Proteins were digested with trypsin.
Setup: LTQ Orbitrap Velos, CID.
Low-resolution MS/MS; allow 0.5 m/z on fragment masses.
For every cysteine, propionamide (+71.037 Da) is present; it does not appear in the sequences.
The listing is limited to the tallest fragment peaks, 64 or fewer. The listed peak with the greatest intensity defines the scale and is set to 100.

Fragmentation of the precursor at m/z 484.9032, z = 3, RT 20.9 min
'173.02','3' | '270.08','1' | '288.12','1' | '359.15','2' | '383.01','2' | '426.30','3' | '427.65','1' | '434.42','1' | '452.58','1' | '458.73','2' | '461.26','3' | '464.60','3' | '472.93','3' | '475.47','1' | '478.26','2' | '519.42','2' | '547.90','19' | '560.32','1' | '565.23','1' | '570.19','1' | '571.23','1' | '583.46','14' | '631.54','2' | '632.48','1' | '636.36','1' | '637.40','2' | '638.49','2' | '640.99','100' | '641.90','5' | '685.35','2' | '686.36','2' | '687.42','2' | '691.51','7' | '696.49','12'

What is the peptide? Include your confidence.
  ATDAGADGYAGDIKK - 0.99

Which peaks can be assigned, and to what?
b2 173.02, b4 359.15, y8 2+ 426.30, y14 3+ 461.26, y10 2+ 519.42, y11 2+ 547.90, y12 2+ 583.46, y6 631.54, y13 2+ 640.99, y14 2+ 691.51

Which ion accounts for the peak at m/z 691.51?
What appears at m/z 691.51 is y14 2+, namely the last 14 residues (TDAGADGYAGDIKK), charge 2+.

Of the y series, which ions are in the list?
y6, y8, y10, y11, y12, y13 and y14.

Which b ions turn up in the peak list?
b2 and b4.